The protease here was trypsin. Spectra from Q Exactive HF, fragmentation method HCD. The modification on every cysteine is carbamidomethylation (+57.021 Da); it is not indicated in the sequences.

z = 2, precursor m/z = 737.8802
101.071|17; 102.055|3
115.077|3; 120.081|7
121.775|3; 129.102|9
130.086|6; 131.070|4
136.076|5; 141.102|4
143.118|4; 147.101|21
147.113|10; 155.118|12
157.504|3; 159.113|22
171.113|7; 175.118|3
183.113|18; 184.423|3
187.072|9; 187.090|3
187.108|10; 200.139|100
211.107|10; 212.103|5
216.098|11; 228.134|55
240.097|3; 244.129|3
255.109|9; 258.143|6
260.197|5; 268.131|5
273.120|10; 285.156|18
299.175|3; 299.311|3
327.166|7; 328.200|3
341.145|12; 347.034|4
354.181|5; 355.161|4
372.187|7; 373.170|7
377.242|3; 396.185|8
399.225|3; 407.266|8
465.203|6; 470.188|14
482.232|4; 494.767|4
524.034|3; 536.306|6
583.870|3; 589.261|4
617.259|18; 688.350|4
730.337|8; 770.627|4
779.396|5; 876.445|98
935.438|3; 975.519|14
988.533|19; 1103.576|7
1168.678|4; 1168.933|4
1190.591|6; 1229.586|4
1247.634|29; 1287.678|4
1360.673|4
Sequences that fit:
1) NLGSQVPNEEFIK (confidence 0.99)
Molecular formula: C65H103N17O22 | Calculated monoisotopic mass: 1473.7464 Da | Backbone bonds with an ion: 10 of 12 | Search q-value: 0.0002 | Residues whose order the peaks leave open: N1-L2, N8-E9
Fragment annotation:
y_1 147.113
y_2 260.197
y_3 407.266
y_4 536.306
y_6 779.396
y_7 876.445
y_8 975.519
y_9 1103.576
y_10 1190.591
y_11 1247.634
b_2 228.134
b_3 285.156
b_4 372.187
y_1-H2O 129.102
y_1-NH3 130.086
b_2-NH3 211.107
b_3-NH3 268.131
b_4-H2O 354.181
b_4-NH3 355.161
b_5-H2O 482.232
a_2 200.139
internal-LG-CO 143.118
internal-LG 171.113
internal-PN 212.103
internal-SQ 216.098
internal-GSQ-H2O 255.109
internal-LGS 258.143
internal-GSQ 273.120
internal-PNE 341.145
internal-PNEE 470.188
internal-PNEEF 617.259
internal-PNEEFI 730.337
Q immonium 101.071
E immonium 102.055
F immonium 120.081